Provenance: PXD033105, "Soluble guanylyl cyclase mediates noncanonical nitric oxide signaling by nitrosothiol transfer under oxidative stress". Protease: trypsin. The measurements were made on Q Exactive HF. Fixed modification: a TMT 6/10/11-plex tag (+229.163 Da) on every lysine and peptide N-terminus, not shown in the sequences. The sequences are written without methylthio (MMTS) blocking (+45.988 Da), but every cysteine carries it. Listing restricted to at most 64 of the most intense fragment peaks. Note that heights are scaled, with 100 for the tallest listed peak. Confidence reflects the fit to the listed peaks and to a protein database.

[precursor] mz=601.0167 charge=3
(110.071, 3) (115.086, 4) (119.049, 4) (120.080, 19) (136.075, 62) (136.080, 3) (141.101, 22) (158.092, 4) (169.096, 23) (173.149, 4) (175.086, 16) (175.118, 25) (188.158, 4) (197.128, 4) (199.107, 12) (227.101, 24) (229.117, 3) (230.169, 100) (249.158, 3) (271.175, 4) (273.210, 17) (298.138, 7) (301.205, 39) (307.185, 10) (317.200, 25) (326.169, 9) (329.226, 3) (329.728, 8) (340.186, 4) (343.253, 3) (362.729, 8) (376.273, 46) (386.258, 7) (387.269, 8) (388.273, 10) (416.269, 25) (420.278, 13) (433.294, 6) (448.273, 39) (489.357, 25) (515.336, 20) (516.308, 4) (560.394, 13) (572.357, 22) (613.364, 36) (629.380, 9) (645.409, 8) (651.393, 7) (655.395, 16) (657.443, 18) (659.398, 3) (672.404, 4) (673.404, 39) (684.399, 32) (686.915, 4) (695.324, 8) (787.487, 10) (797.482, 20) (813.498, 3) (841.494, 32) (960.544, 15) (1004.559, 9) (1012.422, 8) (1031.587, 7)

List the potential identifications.
SVVGTPAYLAPEVLR - 0.99

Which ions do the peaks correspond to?
mz,ion
230.169,whole tag
136.075,imm Y
673.404,b5
613.364,y5
841.494,b7
684.399,y6
416.269,b2
175.118,y1
317.200,b1
227.101,int(PE)
169.096,int(PA)
141.101,int(PA-CO)
572.357,b4
515.336,b3
797.482,y7
655.395,b5-H2O
960.544,y8
199.107,int(TP)
388.273,a2
307.185,y5²⁺
326.169,int(PEV)
1004.559,b8
387.269,y3
645.409,a5
1031.587,y9
298.138,int(APE)
158.092,y1-NH3
516.308,y4
271.175,y2-NH3
813.498,a7
229.117,int(EV)

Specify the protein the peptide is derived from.
Serine/threonine-protein kinase D1 (Prkd1, Q62101, Mus musculus), residues 748 to 762 (shared; other genes: 4).

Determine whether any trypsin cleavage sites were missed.
No missed sites.